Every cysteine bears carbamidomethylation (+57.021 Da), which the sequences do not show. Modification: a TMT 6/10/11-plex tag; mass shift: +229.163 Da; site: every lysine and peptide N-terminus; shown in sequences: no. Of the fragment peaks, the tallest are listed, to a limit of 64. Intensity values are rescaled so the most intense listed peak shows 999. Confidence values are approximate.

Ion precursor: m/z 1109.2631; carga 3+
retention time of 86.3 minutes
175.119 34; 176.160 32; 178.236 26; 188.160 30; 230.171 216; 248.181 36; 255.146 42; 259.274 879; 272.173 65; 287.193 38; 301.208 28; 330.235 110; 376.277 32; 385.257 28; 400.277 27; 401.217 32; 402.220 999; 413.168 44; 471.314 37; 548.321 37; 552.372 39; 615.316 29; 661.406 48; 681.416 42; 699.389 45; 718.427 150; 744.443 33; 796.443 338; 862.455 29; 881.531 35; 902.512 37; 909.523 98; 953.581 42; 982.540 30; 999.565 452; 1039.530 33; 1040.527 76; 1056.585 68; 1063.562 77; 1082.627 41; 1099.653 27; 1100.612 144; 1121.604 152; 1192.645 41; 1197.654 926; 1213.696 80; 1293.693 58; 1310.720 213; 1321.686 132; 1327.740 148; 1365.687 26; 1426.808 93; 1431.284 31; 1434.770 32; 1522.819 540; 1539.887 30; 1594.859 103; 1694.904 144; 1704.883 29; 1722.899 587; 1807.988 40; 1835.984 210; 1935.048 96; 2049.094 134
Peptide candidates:
1. GDPPKEDLPDAEIVNLTPGTM[Oxidation]LYLPR | secure
Modified residues: oxidation on M21 | Elemental formula: C143[13C]8H243N33[15N]2O46S | Error: -0.2 ppm | Matched intensity: 70% | Bonds covered: 16 of 25 | Protein match: Uncharacterized protein YxbC (yxbC, P46327) | Residues: 195-220 | Taxon: Bacillus subtilis
Fragment ions: 402.22 = b2, 1197.65 = b7, 1722.90 = b12, 1522.82 = b10, 999.57 = y9-CH4SO, 796.44 = int. PPKED, 230.17 = cleaved tag, 1835.98 = b13, 1327.74 = y12-CH4SO, 1694.90 = a12, 1100.61 = y10-CH4SO, 2049.09 = b15, 909.52 = int. PPKEDL, 1935.05 = b14, 1426.81 = y13-CH4SO, 1213.70 = y11-CH4SO, 1063.56 = y9, 272.17 = y2, 661.41 = y5, 699.39 = int. PKED, 413.17 = int. PDAE, 255.15 = y2-NH3, 953.58 = b5, 681.42 = int. PPKE, 1082.63 = b6, 1807.99 = a13, 552.37 = int. PPK, 287.19 = b1, 548.32 = y4, 902.51 = y8-CH4SO, 175.12 = y1, 744.44 = y6-CH4SO, 1539.89 = y14-CH4SO, 1704.88 = b12-H2O, 385.26 = y3

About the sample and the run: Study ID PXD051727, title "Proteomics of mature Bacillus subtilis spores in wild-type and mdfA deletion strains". The sample was taken from Bacillus subtilis PY79. Conditions of this sample: strain: PY79; material: mature spores; extract: high pH reversed-phase peptide fraction; fraction: 4. Enzymatic digestion was performed using trypsin. Analysis was carried out on Orbitrap Fusion.